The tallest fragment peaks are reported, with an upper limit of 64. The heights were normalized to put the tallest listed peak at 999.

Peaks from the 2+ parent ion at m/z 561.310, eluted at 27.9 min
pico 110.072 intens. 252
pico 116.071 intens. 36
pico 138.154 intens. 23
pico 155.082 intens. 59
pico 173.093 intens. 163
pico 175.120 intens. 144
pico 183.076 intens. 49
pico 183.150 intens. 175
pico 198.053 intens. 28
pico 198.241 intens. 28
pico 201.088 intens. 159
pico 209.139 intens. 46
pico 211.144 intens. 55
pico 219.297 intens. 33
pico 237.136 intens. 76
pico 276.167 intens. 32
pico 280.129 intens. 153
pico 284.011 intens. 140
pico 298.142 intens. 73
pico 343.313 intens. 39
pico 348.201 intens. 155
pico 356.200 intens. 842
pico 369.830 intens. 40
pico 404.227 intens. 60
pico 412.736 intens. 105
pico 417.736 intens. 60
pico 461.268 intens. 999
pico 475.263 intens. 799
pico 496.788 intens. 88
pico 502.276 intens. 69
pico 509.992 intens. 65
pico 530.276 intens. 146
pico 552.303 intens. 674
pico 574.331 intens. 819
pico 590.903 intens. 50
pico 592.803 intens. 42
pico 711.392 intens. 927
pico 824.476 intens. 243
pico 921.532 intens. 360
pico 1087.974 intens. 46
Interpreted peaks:
110.072	Imm-H
173.093	a2
175.120	y1
183.076	b2-H2O
183.150	internal PL-CO
201.088	b2
209.139	internal HV-CO
211.144	internal PL
237.136	internal HV
276.167	y2
280.129	b3-H2O
298.142	b3
356.200	y6++
404.227	y3
461.268	y8++
475.263	y4
496.788	y9++
530.276	b5-H2O
552.303	prec-H2O++
574.331	y5
711.392	y6
824.476	y7
921.532	y8
Interpretation: EAPLHVAQTR
Probability: 99%
Molecular formula: C48H80N16O15
Monoisotopic mass: 1120.5989 Da
Organism: Homo sapiens
Precursor neutral mass: 1120.605 Da

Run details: The origin of the sample is Homo sapiens. The enzyme used for digestion was trypsin. The technique used to fragment the peptides was HCD.